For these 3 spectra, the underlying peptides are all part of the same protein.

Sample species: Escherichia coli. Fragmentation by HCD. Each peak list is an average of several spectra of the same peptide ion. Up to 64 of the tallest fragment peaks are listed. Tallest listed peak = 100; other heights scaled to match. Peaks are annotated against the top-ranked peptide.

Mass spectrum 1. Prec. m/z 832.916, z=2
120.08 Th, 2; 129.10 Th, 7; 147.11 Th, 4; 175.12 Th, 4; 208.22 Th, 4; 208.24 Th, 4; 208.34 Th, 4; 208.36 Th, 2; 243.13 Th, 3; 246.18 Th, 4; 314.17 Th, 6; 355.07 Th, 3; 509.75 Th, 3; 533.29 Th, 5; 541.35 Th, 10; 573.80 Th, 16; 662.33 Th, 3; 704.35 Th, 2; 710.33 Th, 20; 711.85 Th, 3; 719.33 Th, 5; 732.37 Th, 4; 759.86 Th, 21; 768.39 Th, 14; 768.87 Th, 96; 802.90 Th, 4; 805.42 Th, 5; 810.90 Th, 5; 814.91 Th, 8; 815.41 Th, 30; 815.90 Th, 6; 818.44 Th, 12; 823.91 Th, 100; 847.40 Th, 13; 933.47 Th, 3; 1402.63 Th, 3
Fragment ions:
120.08  imm. F
129.10  y1-H2O
147.11  y1
243.13  b2
246.18  y2
533.29  y5
573.80  y10++
662.33  y6
710.33  b12++
711.85  y12++
732.37  b6
759.86  b13++
768.39  y13++
818.44  y7
823.91  parent-H2O++
847.40  b7
933.47  y8
1402.63  b12-NH3
Candidates, best first:
1. ELFEGRDRETGEVK (confidence 0.99)

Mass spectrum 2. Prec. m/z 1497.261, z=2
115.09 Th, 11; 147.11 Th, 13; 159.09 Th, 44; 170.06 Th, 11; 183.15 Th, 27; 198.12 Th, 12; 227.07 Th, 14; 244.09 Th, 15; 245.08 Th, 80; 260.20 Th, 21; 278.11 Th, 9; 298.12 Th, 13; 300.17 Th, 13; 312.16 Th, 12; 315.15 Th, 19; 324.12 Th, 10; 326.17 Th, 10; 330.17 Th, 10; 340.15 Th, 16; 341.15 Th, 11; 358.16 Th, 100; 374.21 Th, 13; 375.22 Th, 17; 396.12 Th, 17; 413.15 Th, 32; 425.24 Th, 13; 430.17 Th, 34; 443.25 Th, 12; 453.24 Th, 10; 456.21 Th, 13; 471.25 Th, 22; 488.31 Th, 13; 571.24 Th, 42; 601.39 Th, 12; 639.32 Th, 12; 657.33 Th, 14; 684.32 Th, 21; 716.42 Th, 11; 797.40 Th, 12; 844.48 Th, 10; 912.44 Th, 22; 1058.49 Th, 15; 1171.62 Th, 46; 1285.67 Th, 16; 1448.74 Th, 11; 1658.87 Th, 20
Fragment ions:
147.11  y1
159.09  imm. W
227.07  b2-H2O
244.09  int. QD
245.08  b2
260.20  y2
278.11  int. YN
300.17  int. IW
315.15  int. WQ
326.17  int. DPL
330.17  a3
340.15  b3-H2O
341.15  int. QDP
358.16  b3
374.21  int. PIY
375.22  y3
430.17  int. WQD
443.25  a4
453.24  b4-H2O
456.21  int. PTEQ
471.25  b4
488.31  y4
571.24  int. PTEQD
601.39  y5
639.32  b5-H2O
657.33  b5
684.32  int. PTEQDI
716.42  y6
844.48  y7
1171.62  y10
1285.67  y11
1448.74  y12
1658.87  y14
Candidates, best first:
1. EDLIWQDPLPQPIYNPTEQDIIDLK (confidence 0.99)

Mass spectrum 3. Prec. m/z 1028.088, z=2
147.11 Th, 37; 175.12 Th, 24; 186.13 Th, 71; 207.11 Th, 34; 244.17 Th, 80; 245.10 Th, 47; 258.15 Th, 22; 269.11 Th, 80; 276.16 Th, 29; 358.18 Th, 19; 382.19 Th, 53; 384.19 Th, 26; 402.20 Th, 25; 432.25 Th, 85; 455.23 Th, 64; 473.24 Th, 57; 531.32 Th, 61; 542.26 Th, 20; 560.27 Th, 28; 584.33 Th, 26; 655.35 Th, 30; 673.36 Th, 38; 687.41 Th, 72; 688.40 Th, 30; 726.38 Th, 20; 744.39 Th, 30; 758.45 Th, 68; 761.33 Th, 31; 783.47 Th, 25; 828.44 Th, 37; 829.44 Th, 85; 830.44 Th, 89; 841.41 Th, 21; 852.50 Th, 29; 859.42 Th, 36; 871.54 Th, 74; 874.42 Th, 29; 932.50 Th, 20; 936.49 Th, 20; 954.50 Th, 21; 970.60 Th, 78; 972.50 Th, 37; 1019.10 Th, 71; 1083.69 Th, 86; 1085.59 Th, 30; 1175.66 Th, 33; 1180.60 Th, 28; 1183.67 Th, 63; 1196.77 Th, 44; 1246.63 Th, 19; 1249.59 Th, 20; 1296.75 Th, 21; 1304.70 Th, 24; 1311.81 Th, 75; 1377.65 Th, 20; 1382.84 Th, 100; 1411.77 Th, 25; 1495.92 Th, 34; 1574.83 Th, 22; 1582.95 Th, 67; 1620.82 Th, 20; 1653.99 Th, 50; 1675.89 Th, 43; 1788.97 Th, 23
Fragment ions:
147.11  y1
186.13  int. GK
258.15  y2-H2O
276.16  y2
384.19  b4-H2O
402.20  b4
432.25  y4
455.23  b5-H2O
473.24  b5
531.32  y5
542.26  b6-H2O
560.27  b6
655.35  b7-H2O
673.36  b7
687.41  y7
688.40  y7 iso1
726.38  b8-H2O
744.39  b8
758.45  y8
783.47  y16-NH3++
841.41  b9-H2O
859.42  b9
871.54  y9
954.50  b10-H2O
970.60  y10
972.50  b10
1083.69  y11
1085.59  b11
1196.77  y12
1311.81  y13
1382.84  y14
1495.92  y15
1582.95  y16
1653.99  y17
Candidates, best first:
1. ESGKASLADIIVLAGVVGVEK (confidence 0.99)

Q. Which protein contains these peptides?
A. Catalase-peroxidase (katG, P13029).

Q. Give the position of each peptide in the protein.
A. EDLIWQDPLPQPIYNPTEQDIIDLK (430-454), ESGKASLADIIVLAGVVGVEK (519-539), ELFEGRDRETGEVK (661-674).

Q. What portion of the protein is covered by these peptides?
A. Of the 726 residues in the protein, the peptides cover 60, or 8%.